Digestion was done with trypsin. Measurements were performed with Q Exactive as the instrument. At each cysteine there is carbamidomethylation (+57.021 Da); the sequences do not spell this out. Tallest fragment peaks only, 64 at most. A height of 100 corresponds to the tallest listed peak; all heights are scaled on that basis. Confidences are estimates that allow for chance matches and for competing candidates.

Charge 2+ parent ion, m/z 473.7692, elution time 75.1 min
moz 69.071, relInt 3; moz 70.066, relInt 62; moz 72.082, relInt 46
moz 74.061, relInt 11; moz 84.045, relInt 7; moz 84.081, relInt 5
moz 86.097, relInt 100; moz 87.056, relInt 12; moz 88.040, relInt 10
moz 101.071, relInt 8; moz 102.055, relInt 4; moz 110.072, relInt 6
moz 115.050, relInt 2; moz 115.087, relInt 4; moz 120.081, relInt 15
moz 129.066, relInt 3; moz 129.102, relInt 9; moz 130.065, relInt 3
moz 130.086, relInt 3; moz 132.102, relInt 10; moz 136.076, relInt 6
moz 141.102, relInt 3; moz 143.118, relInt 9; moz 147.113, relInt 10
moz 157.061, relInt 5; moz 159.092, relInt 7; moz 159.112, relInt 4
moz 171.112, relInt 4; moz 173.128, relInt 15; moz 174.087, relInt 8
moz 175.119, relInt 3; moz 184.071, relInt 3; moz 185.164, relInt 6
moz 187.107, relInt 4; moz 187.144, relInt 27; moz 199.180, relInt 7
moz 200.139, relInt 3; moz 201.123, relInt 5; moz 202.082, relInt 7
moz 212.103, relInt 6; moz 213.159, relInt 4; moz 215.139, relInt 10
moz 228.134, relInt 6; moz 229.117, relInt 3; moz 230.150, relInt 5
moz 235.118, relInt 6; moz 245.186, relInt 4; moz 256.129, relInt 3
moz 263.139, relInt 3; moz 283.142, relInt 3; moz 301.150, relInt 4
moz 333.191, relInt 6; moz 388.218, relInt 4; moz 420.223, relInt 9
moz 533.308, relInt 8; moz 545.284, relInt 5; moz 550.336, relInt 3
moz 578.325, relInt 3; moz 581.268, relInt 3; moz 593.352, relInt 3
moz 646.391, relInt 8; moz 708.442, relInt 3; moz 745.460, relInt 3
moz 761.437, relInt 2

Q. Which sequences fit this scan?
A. NSVIISWK
Confidence: secure

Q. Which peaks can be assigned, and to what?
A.
  72.08 imm. V
  84.08 imm. K-NH3
  86.10 imm. L/I
  87.06 a1
  129.10 y1-H2O
  130.09 y1-NH3
  147.11 y1
  159.09 imm. W
  159.11 internal SV-CO
  173.13 internal IS-CO
  174.09 a2
  184.07 b2-H2O
  185.16 internal VI-CO
  187.11 internal SV
  201.12 internal IS
  202.08 b2
  213.16 internal VI
  283.14 b3-H2O
  301.15 b3
  333.19 y2
  420.22 y3
  533.31 y4
  646.39 y5
  745.46 y6

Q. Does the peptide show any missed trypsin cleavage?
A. No missed cleavages.

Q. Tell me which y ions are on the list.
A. y1, y2, y3, y4, y5 and y6.